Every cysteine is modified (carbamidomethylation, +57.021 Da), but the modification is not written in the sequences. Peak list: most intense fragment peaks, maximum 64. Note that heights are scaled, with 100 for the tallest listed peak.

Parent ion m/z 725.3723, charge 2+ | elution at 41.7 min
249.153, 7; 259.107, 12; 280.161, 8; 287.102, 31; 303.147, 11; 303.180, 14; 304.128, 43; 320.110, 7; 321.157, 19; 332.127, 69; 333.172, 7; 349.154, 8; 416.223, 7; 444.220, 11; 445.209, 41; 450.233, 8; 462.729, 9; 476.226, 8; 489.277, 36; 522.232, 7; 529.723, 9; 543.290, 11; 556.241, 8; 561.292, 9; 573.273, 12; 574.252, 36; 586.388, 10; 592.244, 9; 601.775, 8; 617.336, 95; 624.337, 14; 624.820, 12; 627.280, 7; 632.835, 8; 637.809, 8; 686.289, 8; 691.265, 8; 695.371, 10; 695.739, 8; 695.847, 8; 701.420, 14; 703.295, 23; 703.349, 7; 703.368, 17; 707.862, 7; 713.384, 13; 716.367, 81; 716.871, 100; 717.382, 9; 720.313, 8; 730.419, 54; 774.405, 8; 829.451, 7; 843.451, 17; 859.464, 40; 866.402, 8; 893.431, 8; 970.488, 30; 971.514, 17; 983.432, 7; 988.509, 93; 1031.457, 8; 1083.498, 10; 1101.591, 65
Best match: no peptide assigned

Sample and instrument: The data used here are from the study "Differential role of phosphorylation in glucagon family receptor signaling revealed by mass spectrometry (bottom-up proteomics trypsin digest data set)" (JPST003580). The sample was taken from Homo sapiens. Conditions of this sample: strain: FreeStyle 293-F; material: cells; treatment: vehicle (DMSO); time: 10 min. Proteins were proteolysed with trypsin.